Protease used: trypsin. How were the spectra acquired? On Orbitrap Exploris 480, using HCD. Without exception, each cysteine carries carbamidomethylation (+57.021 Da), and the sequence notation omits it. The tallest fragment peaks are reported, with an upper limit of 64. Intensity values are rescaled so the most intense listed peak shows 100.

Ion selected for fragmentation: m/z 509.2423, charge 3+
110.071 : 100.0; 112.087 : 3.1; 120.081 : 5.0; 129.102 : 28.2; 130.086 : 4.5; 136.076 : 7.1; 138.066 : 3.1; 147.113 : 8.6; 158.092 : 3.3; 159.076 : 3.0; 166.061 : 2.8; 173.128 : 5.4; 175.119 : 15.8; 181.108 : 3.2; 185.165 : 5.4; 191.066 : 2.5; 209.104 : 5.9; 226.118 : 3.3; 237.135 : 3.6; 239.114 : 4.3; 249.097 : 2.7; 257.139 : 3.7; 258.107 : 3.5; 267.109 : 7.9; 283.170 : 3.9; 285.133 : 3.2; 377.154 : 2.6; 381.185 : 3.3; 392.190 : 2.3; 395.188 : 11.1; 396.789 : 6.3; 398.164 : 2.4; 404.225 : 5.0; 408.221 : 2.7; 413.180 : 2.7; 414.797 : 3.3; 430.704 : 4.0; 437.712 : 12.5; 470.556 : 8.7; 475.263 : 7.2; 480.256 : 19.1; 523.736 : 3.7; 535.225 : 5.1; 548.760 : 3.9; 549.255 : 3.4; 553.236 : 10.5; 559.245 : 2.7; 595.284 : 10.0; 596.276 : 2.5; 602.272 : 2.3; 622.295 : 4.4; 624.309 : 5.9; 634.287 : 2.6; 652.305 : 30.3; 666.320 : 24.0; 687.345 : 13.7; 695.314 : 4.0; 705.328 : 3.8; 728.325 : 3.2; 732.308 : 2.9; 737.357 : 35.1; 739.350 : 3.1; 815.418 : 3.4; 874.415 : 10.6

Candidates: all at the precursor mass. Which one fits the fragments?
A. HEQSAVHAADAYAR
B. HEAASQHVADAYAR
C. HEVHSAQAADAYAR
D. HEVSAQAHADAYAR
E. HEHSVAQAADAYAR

Choice A (HEQSAVHAADAYAR). b and y ions with a match: 13 for A, 8 for B, 10 for C, 11 for D and 10 for E.

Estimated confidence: 99%
Identified fragments:
ion	m/z
imm. H	110.071
imm. R-NH3	112.087
imm. Y	136.076
y1-NH3	158.092
int SA	159.076
y1	175.119
int HA-CO	181.108
int HA	209.104
int VH	237.135
a2	239.114
b2-H2O	249.097
int EQ	258.107
b2	267.109
b3-H2O	377.154
y3-NH3	392.190
b7²⁺	395.188
b8²⁺	430.704
y8²⁺	437.712
y4	480.256
b10²⁺	523.736
b5-H2O	535.225
b5	553.236
y5	595.284
a6	624.309
b6	652.305
y6	666.320
y7	737.357
y8	874.415